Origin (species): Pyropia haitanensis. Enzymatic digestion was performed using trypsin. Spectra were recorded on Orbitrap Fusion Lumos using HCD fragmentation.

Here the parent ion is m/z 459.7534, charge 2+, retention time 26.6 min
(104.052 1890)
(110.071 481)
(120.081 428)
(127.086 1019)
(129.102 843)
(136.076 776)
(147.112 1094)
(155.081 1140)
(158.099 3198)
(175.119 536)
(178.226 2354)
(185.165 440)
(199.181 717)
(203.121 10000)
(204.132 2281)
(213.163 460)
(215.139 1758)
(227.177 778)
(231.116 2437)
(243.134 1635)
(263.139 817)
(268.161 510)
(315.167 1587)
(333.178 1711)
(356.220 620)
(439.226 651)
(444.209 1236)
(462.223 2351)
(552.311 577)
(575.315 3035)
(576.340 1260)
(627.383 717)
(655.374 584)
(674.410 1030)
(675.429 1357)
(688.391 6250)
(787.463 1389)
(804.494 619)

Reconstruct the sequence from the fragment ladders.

The precursor at m/z 459.7534, charge 2+, has a neutral mass of 917.492 Da.

y series from the C-terminal end, starting value H2O + H+ (19.018):
y1 147.112: +128.094 = K
y2 204.132: +57.020 = G
y3 333.178: +129.046 = E
y4 462.223: +129.045 = E
y6 688.391: +226.168 = perhaps L/I + L/I
y7 787.463: +99.072 = V
From the final y ion to the whole peptide (MH+): 131.04 = M

So far the sequence reads MV(226.168 Da)EEGK, with masses in place of the unread parts.

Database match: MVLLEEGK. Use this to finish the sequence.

226.168: LL, 226.168 by calculation
Calculated mass 917.489 Da; observed 917.492 Da.

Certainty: 0.99
Fragment annotation: 104.052 imm. M | 129.102 y1-H2O | 147.112 y1 | 185.165 internal-VL-CO | 199.181 internal-LL-CO | 203.121 a2 | 204.132 y2 | 213.163 internal-VL | 215.139 internal-LE-CO | 227.177 internal-LL | 231.116 b2 | 243.134 internal-LE | 315.167 y3-H2O | 333.178 y3 | 356.220 internal-LLE | 444.209 y4-H2O | 462.223 y4 | 688.391 y6 | 787.463 y7